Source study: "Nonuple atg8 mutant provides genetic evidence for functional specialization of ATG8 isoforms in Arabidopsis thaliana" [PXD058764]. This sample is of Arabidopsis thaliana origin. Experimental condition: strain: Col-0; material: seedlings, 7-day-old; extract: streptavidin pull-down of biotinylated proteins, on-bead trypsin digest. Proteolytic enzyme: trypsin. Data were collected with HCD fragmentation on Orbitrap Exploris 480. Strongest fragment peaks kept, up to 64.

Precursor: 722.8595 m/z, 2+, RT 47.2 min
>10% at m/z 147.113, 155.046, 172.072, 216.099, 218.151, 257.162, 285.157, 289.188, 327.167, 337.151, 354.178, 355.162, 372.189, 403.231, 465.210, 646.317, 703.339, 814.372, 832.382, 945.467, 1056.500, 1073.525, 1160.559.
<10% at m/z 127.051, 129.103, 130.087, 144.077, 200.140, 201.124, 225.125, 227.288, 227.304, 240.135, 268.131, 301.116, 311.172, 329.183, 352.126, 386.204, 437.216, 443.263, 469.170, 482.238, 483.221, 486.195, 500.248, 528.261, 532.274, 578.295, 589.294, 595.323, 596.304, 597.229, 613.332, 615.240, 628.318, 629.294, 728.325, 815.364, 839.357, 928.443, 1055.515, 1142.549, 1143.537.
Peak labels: 147.113 is y1, 218.151 is y2, 289.188 is y3, 403.231 is y4, 532.274 is y5, 589.294 is y6, 646.317 is y7, 703.339 is y8, 832.382 is y9, 945.467 is y10, 1073.525 is y11, 1160.559 is y12, 172.072 is b2, 285.157 is b3, 372.189 is b4, 500.248 is b5, 613.332 is b6, 129.103 is y1-H2O, 130.087 is y1-NH3, 200.140 is y2-H2O, 201.124 is y2-NH3, 386.204 is y4-NH3, 629.294 is y7-NH3, 814.372 is y9-H2O, 815.364 is y9-NH3, 928.443 is y10-NH3, 1055.515 is y11-H2O, 1056.500 is y11-NH3, 528.261 is y11-H2O²⁺, 1142.549 is y12-H2O, 1143.537 is y12-NH3, 628.318 is y13-H2O²⁺, 155.046 is b2-NH3, 268.131 is b3-NH3, 354.178 is b4-H2O, 355.162 is b4-NH3, 482.238 is b5-H2O, 483.221 is b5-NH3, 595.323 is b6-H2O, 596.304 is b6-NH3, 144.077 is a2, 257.162 is a3, 216.099 is int(SQ), 301.116 is int(GEN), 311.172 is int(LSQ-H2O), 329.183 is int(LSQ)
Peptide: GNLSQLEGGGENAAK
Reliability: 90%
Precursor mass error: +6.3 ppm | Explained intensity: 88% | Bond coverage: 13 of 14 | From protein: LIM domain-containing protein WLIM1 (WLIM1, Q94JX5) | Residues: 170-184 | Precursor neutral mass: 1443.704 Da